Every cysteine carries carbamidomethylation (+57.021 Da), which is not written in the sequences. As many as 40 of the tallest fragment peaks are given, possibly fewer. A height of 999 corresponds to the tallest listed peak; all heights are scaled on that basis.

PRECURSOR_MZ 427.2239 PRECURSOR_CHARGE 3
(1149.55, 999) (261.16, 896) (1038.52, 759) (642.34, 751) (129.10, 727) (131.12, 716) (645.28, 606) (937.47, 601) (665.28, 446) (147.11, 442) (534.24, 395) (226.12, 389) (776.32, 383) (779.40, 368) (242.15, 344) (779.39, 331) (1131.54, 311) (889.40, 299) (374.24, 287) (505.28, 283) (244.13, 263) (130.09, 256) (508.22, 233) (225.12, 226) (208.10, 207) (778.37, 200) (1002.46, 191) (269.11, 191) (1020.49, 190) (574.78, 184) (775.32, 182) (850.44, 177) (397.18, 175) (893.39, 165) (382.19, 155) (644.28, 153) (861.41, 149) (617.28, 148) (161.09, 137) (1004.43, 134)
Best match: LQTSAHHMINK (confidence 99%)
Modifications: none; Calculated mass: 1278.6503 Da; Precursor mass error: -0.3 ppm; Matched intensity: 60%; Precursor neutral mass: 1278.650 Da
Peak annotations: 1149.55: y10-NH3+, 261.16: y2+, 1038.52: y9+, 642.34: y5+, 129.10: y1-H2O+, 937.47: y8+, 147.11: y1+, 779.40: y6+, 242.15: b2+, 889.40: b8-NH3+, 374.24: y3+, 505.28: y4+, 244.13: y2-NH3+, 130.09: y1-NH3+, 225.12: b2-NH3+, 269.11: HM internal, 574.78: y10-H2O++, 850.44: y7+, 397.18: TSAH internal, 382.19: HMI internal

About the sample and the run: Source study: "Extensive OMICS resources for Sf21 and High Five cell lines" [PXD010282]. Organisms in this study: Spodoptera frugiperda and Trichoplusia ni. Experimental condition: strain: High Five; material: cells; extract: tryptic peptides, high pH reversed-phase prefractionated; method: MaxQuant Andromeda peak list, HCD FTMS. The protease used was trypsin. Charge deconvolution was applied to those fragments whose charge was readable.